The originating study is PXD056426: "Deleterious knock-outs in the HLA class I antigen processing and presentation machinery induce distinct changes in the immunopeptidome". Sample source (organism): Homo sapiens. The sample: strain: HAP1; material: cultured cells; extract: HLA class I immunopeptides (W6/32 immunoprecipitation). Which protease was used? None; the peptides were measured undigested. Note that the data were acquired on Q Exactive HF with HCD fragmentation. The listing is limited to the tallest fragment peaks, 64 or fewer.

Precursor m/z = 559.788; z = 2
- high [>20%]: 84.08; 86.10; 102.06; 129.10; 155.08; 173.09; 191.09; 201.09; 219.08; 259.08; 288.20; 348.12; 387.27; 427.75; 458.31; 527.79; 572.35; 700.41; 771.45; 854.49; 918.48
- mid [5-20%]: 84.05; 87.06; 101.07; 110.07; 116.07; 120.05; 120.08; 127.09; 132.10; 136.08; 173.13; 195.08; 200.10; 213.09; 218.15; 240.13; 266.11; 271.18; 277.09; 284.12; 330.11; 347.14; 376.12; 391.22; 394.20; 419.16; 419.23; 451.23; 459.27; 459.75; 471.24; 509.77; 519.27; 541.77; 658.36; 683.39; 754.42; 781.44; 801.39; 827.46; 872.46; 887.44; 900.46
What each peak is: 132.10 is y1 +L, 288.20 is y2 +R, 387.27 is y3 +V, 458.31 is y4 +A, 572.35 is y5 +N, 700.41 is y6 +Q, 771.45 is y7 +A, 918.48 is y8 +M(ox), 459.75 is y8(2+), 201.09 is b2 +AE, 348.12 is b3 +M(ox), 419.16 is b4 +A, 271.18 is y2-17, 683.39 is y6-17, 754.42 is y7-17, 854.49 is y8-64, 427.75 is y8-64(2+), 451.23 is y8-17(2+), 284.12 is b3-64, 330.11 is b3-18, 173.09 is a2, 527.79 is precursor-64(2+), 191.09 is internal M(ox)A-28, 200.10 is internal AQ, 219.08 is internal M(ox)A, 259.08 is internal EM(ox)-18, 277.09 is internal EM(ox), 347.14 is internal M(ox)AQ, 84.05 is immonium E-18, 86.10 is immonium L/I, 87.06 is immonium N, 101.07 is immonium Q, 102.06 is immonium E
Candidates:
1. AEM(ox)AQNAVRL 99%
Modifications: oxidation on M3; Elemental formula: C45H79N15O16S; Calculated mass: 1117.5550 Da; Explained intensity: 72%; From protein: Catenin beta-1 (CTNNB1, P35222); Protein positions: 478-487; Species: Homo sapiens